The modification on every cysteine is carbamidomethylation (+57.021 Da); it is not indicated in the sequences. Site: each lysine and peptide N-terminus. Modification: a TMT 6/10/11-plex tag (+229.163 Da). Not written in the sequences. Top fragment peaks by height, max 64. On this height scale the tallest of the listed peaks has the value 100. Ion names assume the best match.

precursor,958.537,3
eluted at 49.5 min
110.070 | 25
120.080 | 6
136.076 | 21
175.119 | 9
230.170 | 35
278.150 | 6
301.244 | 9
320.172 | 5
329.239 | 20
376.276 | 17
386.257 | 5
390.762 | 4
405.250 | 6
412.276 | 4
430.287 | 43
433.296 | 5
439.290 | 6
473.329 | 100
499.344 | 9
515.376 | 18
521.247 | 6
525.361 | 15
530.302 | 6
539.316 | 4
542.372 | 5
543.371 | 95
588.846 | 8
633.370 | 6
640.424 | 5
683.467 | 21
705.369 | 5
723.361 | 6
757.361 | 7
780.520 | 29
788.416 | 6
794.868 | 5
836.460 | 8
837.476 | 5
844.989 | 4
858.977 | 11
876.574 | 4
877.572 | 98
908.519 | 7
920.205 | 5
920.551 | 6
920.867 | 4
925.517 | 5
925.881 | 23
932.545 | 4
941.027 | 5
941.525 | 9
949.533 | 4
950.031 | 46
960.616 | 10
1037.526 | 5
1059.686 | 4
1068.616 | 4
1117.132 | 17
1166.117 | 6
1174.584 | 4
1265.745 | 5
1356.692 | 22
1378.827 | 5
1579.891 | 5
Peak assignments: immonium H = 110.070; tag ion = 230.170; a(1) = 301.244; b(1) = 329.239; y(1) = 376.276; y(5)^2 = 390.762; internal IPPP = 405.250; b(2)-18 = 412.276; b(2) = 430.287; y(6)^2 = 439.290; y(2) = 473.329; a(3) = 515.376; b(3)-18 = 525.361; b(3) = 543.371; b(4) = 640.424; y(4) = 683.467; y(5) = 780.520; b(15)^2 = 858.977; y(6) = 877.572; b(16)^2 = 908.519; precursor-98^3 = 925.881; b(17)-98^2 = 950.031; y(7)-98 = 960.616; y(8)-98 = 1059.686; y(19)-98^2 = 1068.616; y(20)-98^2 = 1117.132; y(20)^2 = 1166.117; b(12) = 1378.827; b(14) = 1579.891
Top candidate: VTIPPPSSSVAISNHVT[Phospho]PPPIPK (confident, 99%)
Molecular formula: C123[13C]8H216N29[15N]2O38P | Matched intensity: 75% | Bonds covered: 13 of 22 | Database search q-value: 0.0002 | Source protein: Adaptin ear-binding coat-associated protein 1 (Necap1, Q9CR95) | Protein positions: 195-217 | Observed mass: 2872.589 Da | Order not fixed by the main ion series: P5-I12, S13-N14, P20-I21

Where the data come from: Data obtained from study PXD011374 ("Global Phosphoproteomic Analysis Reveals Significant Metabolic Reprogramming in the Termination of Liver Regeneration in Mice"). The sample material stems from Mus musculus. Experimental condition: material: liver; extract: phosphopeptides (IMAC enrichment). The enzyme used for digestion was trypsin. Instrument: Q Exactive Plus, HCD.